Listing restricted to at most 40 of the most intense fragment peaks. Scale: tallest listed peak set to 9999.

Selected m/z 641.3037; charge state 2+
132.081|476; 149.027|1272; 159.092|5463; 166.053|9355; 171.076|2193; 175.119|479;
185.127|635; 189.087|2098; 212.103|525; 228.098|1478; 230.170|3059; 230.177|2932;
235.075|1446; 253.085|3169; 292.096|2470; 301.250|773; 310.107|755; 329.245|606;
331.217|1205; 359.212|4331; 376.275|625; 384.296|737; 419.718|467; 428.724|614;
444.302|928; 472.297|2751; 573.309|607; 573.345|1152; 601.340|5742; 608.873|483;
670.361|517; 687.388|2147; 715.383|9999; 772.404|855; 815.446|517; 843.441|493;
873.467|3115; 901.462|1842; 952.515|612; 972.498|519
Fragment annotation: y1 +M[+15.9949] = 166.053; y2 +S = 253.085; y3 +G = 310.107; b1 +[+229.1629]-E = 359.212; b2 +L = 472.297; b3 +E = 601.340; b4 +N = 715.383; b5 +W = 901.462; b6 +A = 972.498; y2-CH4SO = 189.087; y2-H2O = 235.075; y3-H2O = 292.096; a1 = 331.217; a2 = 444.302; a3 = 573.345; a4 = 687.388; a5 = 873.467; Imm-W = 159.092; cleaved tag = 230.170
Candidate: [+229.1629]-ELENWAGSM[+15.9949]
Chance of being right: 99%
Elemental formula: C52[13C]4H85N12[15N]O19S
Theoretical neutral mass: 1280.5910 Da
Explained intensity: 77%
Bonds covered: 8 of 8
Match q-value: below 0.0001
From protein: Charged multivesicular body protein 4b (CHMP4B, Q9H444)
Residues: 216-224
Taxon: Homo sapiens
Order not fixed by the main ion series: none

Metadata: Sample from Homo sapiens. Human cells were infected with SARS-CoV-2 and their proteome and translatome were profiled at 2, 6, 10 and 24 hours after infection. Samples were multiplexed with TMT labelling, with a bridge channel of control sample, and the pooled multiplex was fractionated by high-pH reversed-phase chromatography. Experimental condition: run type: fraction series; material: cells; fraction: 3. Proteolysis was carried out with trypsin. Instrument = Q Exactive HF; fragmentation = HCD.